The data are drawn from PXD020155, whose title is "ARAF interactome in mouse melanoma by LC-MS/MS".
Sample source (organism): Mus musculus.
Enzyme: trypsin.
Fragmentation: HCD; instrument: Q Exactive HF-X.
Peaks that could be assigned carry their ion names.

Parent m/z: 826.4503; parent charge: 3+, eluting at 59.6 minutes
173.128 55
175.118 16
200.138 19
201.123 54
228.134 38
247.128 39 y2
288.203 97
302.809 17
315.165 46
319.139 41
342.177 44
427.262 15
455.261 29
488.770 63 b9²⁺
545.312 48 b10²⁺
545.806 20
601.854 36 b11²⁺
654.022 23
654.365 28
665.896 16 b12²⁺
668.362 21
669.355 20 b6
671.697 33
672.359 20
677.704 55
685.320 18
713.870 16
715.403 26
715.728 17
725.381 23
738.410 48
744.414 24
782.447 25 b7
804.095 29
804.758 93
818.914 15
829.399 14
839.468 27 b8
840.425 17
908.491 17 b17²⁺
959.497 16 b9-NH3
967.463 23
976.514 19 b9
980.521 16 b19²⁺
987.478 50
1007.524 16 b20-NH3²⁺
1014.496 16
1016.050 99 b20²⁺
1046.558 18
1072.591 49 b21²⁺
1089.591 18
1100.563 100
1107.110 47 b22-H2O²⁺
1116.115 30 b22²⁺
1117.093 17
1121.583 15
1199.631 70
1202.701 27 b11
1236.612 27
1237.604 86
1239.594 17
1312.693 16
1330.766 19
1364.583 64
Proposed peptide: RTSPQVLGHILKPGTTESGALSLD, 99%
Formula: C107H181N31O36 | Monoisotopic mass: 2476.3286 Da | Precursor mass error: +0.2 ppm | Matched intensity: 28% | Organism: Mus musculus | Precursor neutral mass: 2476.329 Da | Peptide ends: one end was not made by the enzyme | Stretches of unproven order: R1-V6, P13-E17, S18-G19, L23-D24